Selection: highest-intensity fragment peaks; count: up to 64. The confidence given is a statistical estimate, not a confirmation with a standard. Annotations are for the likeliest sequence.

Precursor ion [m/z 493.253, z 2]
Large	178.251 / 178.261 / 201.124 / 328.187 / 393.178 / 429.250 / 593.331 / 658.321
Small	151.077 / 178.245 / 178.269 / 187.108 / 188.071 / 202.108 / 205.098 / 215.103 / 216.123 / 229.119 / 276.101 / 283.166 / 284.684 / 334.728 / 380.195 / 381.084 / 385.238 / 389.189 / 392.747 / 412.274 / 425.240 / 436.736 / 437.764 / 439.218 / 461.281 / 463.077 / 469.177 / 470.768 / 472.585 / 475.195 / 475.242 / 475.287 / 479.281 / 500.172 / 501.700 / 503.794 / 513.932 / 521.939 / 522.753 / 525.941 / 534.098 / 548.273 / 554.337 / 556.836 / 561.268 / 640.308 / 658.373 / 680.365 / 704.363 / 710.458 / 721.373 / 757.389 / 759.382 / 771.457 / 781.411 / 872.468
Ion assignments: y6 = 658.32, b3 = 328.19, b6 = 593.33, y3 = 393.18, a2 = 201.12, b2 = 229.12, b8 = 781.41, y7 = 757.39, y1 = 205.10, y6-H2O = 640.31, y5 = 561.27, b4 = 425.24, b7 = 680.37
Sequence: DIVPPASTW - secure, 99%
Modified residues: none; Chemical formula: C46H68N10O14; Theoretical neutral mass: 984.4916 Da; Intensity explained: 42%; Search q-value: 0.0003; Measured neutral mass: 984.491 Da; Stretches of unproven order: D1-I2, P5-A6

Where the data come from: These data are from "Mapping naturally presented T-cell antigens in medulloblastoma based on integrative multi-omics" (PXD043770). This sample is of Homo sapiens origin. Experimental condition: material: brain tumor tissue; clinical group: medulloblastoma; extract: HLA class I immunoprecipitation (W6/32). Digestion: none; peptides measured without protease treatment. Fragmentation was carried out by CID, with Orbitrap Fusion Lumos as the instrument.